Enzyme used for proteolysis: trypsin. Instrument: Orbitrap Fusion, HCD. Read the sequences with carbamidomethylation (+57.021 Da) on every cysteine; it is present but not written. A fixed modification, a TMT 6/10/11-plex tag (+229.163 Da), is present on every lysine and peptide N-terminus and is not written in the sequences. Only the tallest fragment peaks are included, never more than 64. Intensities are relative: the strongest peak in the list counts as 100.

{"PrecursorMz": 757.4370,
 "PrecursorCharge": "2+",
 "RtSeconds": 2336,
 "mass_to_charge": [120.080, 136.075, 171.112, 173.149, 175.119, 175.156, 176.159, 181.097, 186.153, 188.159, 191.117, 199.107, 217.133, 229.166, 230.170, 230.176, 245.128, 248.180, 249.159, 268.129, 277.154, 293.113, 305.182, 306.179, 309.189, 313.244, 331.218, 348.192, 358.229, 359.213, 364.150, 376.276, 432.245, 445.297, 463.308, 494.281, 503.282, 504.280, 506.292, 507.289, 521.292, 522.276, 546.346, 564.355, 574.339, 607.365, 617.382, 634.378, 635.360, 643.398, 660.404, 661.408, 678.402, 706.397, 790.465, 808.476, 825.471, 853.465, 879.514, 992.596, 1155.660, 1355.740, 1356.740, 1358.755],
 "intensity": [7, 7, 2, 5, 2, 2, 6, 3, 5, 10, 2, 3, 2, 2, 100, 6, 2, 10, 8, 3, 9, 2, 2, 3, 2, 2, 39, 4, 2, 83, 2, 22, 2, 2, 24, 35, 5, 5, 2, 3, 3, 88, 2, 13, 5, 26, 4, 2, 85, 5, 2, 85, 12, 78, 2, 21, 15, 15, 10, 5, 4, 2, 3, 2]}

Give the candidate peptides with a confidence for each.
{"EYLAFPTSK": "99%"}

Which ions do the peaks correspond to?
immonium F 120.080
immonium Y 136.075
internal PT-CO 171.112
internal PT-H2O 181.097
internal PT 199.107
internal FP-CO 217.133
tag ion 230.170
internal FP 245.128
internal YL-CO 249.159
internal YL 277.154
a1 331.218
internal YLA 348.192
b1 359.213
y1 376.276
y2-H2O 445.297
y2 463.308
a2 494.281
b2 522.276
y3-H2O 546.346
y3 564.355
a3 607.365
b3 635.360
y4-H2O 643.398
y4 661.408
a4 678.402
b4 706.397
y5-H2O 790.465
y5 808.476
a5 825.471
b5 853.465
y6 879.514
y7 992.596
y8 1155.660

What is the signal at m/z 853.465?
That peak, m/z 853.465, is b5: the first 5 residues (EYLAF), charge 1+.

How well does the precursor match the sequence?
m/z calculated: 757.4370. Resulting error: 0.0 ppm.

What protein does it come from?
Sphingomyelin phosphodiesterase 3 (Smpd3, O35049), residues 578 to 586.

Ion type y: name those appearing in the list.
y1, y2, y3, y4, y5, y6, y7 and y8.